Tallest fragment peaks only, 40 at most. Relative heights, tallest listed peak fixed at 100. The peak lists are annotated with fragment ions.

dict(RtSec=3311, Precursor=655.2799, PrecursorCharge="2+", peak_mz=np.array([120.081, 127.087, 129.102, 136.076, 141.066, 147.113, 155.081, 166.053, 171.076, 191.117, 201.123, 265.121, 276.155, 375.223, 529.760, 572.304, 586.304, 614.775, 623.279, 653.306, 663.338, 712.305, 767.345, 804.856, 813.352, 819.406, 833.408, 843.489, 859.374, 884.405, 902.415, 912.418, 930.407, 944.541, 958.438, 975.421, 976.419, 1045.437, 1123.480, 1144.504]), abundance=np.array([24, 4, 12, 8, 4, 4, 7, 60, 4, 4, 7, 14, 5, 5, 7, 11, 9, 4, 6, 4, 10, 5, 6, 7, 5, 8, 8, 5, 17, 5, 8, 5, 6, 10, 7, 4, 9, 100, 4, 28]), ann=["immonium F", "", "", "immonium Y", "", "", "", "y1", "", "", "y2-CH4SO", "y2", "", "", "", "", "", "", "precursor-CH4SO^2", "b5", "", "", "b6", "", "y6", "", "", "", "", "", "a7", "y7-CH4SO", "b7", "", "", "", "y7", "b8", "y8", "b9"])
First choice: ADFYRNYDVM(ox) - 0.99
Molecular formula: C58H80N14O19S
Share of listed intensity explained: 64%
Cleavages seen: 8 of 9
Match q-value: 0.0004
Protein: Cytochrome c oxidase subunit 6C (COX6C, P09669)
Protein positions: 50-59
Taxon: Homo sapiens
Order not shown by the fragments: A1-D2

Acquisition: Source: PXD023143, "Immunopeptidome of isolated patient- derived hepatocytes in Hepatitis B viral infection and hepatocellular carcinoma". The specimen is from Homo sapiens. Sample conditions: extract: HLA-I bound peptides (immunoprecipitation). Protease: none. How were the spectra acquired? On Orbitrap Fusion Lumos, using HCD.